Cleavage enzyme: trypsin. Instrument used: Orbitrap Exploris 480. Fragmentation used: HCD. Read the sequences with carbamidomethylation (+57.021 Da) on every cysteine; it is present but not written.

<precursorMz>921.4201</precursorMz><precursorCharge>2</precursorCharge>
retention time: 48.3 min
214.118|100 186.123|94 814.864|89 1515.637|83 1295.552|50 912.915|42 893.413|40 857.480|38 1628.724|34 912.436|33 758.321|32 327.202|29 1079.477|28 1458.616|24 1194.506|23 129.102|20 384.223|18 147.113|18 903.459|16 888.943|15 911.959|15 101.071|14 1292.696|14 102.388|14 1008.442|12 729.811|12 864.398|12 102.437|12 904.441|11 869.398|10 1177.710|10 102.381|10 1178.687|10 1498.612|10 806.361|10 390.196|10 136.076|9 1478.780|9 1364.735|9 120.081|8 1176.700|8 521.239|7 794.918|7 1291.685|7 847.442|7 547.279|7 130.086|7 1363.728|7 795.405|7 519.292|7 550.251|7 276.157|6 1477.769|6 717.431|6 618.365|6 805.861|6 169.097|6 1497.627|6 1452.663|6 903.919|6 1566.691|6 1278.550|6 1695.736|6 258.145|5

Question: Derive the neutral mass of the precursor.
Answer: 1840.826 Da, i.e. (m/z − 1.00728) × 2.

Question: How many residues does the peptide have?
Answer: The peptide is 16 residues long.

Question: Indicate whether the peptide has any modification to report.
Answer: Negative.

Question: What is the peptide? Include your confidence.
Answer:
- NVLGYTDADSREMNEK [almost certain, 99%]

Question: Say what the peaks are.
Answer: 214.118 is b2 | 186.123 is a2 | 814.864 is y14^2+ | 1515.637 is y13 | 1295.552 is y11 | 912.915 is precursor-NH3^2+ | 893.413 is y7 | 1628.724 is y14 | 758.321 is y13^2+ | 327.202 is b3 | 1079.477 is y9 | 1458.616 is y12 | 1194.506 is y10 | 129.102 is y1-H2O | 384.223 is b4 | 147.113 is y1 | 1008.442 is y8 | 729.811 is y12^2+ | 864.398 is y15^2+ | 1498.612 is y13-NH3 | 806.361 is y14-H2O^2+ isotope | 390.196 is y3 | 136.076 is imm. Y | 521.239 is y4 | 130.086 is y1-NH3 | 276.157 is y2 | 805.861 is y14-H2O^2+ | 1497.627 is y13-H2O | 1566.691 is b14 | 1695.736 is b15 | 258.145 is y2-H2O

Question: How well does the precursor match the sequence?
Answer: The expected m/z is 921.4203, making the error -0.3 ppm.

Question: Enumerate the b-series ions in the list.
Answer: b2, b3, b4, b14 and b15.

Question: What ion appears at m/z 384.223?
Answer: The peak at m/z 384.223 is b4: the first 4 residues (NVLG), charge 1+.